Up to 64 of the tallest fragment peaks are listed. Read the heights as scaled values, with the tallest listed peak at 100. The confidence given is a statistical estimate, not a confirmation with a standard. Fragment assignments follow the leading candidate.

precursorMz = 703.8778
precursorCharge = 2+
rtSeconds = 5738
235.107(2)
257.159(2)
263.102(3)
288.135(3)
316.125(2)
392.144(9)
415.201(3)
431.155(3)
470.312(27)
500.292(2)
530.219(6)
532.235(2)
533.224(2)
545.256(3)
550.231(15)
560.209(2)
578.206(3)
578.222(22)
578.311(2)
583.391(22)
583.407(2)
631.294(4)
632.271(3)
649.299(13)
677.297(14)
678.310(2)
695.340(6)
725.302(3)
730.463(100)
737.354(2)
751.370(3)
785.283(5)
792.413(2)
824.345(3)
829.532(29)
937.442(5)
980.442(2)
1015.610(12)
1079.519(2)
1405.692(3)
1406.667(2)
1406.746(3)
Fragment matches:
a2	235.11
y2-17	257.16
b2	263.10
b3	392.14
int(DEW)	431.16
y4	470.31
a4	550.23
b4-18	560.21
b4	578.22
y5	583.39
a5	649.30
b5	677.30
y6	730.46
b6	824.35
y7	829.53
b7	937.44
y8	1015.61
prec	1406.75
Top candidate: FDEWVFLPVVR
Confidence in the match: 99%
Modified residues: none | Chemical formula: C70H99N15O16 | Monoisotopic mass: 1405.7394 Da | Intensity explained: 81% | Order not shown by the fragments: F1-D2, P8-R11

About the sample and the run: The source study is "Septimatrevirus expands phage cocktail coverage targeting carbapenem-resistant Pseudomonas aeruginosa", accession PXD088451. Septimatrevirus and Pbunavirus phages were isolated and characterized for host range against carbapenem-resistant Pseudomonas aeruginosa, cytotoxicity and cocktail stability. Proteomics was used to characterize a purified phage preparation (virion proteins); a single run is deposited. Cleavage enzyme: trypsin. Note that the instrument was timsTOF HT.